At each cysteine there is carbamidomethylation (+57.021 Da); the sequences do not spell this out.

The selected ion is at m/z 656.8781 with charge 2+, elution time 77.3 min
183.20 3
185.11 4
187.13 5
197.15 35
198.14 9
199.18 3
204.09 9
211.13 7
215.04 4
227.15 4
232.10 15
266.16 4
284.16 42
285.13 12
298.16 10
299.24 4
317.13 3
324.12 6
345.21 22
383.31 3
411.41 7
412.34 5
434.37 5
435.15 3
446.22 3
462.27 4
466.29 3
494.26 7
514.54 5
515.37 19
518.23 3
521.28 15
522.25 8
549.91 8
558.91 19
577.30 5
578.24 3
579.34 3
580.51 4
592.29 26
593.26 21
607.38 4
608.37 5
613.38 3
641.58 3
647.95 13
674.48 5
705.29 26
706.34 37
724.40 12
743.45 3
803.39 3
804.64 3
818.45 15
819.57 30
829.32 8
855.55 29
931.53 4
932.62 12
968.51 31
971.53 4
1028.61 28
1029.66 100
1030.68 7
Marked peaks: y7 at 818.45; y10 +GPG at 1029.66; y10++ at 515.37; b3 +VAL at 284.16; b7 at 592.29; b8 +N at 706.34; b9 +P at 803.39; b3-H2O at 266.16; prec-H2O++ at 647.95; y10 isotope at 1030.68
Likeliest peptide: VALGPGPNPVHVR (uncertain)

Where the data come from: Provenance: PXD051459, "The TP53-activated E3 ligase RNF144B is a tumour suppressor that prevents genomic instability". Taxon: Mus musculus. The study asks which proteins the TP53 target E3 ubiquitin ligase RNF144B controls during suppression of transformation. Oncogene-expressing (E1A and HRas G12V) mouse embryonic fibroblasts carrying a control shRNA against Renilla luciferase or an shRNA against Rnf144b were compared by label-free steady-state proteomics in three biological replicates each. Conditions of this sample: material: oncogene-expressing (E1A, HRas G12V) mouse embryonic fibroblasts; genotype: control shRNA (Renilla); medium: DMEM with 10% FBS. Digestion was done with trypsin. Setup: Orbitrap Eclipse, HCD. The fragment scans are low resolution (about ±0.5 m/z).